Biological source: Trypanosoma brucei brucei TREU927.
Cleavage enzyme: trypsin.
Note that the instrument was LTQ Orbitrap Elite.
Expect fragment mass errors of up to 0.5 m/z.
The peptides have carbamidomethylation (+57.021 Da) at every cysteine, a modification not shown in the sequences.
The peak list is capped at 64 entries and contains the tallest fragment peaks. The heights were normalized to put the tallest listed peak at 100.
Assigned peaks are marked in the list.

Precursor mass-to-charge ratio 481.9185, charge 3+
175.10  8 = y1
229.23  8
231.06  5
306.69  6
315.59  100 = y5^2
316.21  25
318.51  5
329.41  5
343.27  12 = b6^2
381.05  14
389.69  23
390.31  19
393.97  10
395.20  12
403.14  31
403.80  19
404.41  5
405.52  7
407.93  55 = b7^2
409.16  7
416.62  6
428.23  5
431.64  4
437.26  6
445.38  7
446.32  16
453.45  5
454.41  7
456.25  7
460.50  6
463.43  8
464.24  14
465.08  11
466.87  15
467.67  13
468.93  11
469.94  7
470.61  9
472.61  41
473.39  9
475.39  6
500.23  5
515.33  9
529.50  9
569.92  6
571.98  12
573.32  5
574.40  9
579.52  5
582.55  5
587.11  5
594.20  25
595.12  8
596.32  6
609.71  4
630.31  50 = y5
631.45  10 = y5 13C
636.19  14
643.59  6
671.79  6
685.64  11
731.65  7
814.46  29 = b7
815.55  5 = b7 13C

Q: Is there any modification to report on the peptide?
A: The answer is no.

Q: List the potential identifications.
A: {"KWTVGLEPCTPR": 0.98}